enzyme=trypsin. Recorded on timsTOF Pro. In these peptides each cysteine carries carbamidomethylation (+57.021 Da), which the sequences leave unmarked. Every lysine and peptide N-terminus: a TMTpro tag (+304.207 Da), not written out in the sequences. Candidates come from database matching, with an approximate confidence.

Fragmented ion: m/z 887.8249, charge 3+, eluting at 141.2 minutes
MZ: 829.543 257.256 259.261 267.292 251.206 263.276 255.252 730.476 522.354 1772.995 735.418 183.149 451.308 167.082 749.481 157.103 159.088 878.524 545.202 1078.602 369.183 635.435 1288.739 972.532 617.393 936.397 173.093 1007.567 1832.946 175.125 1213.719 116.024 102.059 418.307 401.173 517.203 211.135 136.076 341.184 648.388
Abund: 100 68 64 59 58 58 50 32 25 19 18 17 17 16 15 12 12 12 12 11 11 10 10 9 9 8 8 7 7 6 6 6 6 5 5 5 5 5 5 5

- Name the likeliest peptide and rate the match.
  LQALVPSAECPIAEENLAK 99%

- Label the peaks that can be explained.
  m/z 522.354: y2
m/z 545.202: PSAEC internal
m/z 617.393: b3
m/z 635.435: y3
m/z 730.476: b4
m/z 749.481: y4
m/z 829.543: b5
m/z 878.524: y5
m/z 1007.567: y6
m/z 1078.602: y7
m/z 1288.739: y9
m/z 1832.946: y14

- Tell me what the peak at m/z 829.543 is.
  The ion observed at m/z 829.543 is b5. It represents the first 5 residues (LQALV), charge 1+.

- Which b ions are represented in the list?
  b3, b4 and b5.

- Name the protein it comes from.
  Germinal-center associated nuclear protein (Mcm3ap, G3H8X9), residues 1274 to 1292.

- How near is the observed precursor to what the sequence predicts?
  With a calculated m/z of 887.8308, the error comes to -6.6 ppm.